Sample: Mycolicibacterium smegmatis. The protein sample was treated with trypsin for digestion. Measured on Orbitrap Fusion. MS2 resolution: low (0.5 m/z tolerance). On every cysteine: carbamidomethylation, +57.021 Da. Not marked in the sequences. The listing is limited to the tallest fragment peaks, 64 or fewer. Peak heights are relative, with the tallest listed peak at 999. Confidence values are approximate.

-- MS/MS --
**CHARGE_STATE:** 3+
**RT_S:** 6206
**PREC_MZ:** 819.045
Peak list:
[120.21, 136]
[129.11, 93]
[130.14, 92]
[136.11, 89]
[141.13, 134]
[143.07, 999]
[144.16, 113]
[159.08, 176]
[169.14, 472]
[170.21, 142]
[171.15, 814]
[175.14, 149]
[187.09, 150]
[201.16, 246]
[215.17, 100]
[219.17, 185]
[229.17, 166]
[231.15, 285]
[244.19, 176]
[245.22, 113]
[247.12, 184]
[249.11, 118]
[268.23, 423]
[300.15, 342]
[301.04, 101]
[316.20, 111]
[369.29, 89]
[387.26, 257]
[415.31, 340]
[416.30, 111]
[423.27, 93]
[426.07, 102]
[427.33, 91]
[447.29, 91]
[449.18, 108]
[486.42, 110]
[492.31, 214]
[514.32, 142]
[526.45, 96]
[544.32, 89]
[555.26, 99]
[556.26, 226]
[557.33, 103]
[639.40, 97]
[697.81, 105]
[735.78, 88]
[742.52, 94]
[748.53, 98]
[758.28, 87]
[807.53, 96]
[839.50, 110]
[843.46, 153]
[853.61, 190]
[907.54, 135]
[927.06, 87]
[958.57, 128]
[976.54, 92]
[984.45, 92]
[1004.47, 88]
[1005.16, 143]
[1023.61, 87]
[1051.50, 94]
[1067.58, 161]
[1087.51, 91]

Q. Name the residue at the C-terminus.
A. Arginine, symbol R.

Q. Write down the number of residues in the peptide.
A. Residues: 21.

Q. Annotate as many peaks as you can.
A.
mz,ion
175.14,y1+ +R
556.26,y4+ +PHM(+15.99)
907.54,y7+ +GM(+15.99)F
697.81,y11++
748.53,y12++ +T
1005.16,y17++
171.15,b2+ +GL
300.15,b3+ +E
447.29,b4+ +F
544.32,b5+ +P
1067.58,b19++
843.46,b8-H2O+
143.07,a2+
120.21,imm F
159.08,imm W
557.33,y4+ isotope

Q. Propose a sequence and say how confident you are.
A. GLEFPAVFVTGWEDGM(+15.99)FPHM(+15.99)R
Confidence: 0.99
Alternative assignments: none close

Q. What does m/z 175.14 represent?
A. The peak at m/z 175.14 is the ion y1+, which here means the last residue (R), charge 1+.

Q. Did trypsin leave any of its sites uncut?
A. No missed sites.

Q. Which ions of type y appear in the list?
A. y1, y4, y7, y11, y12 and y17.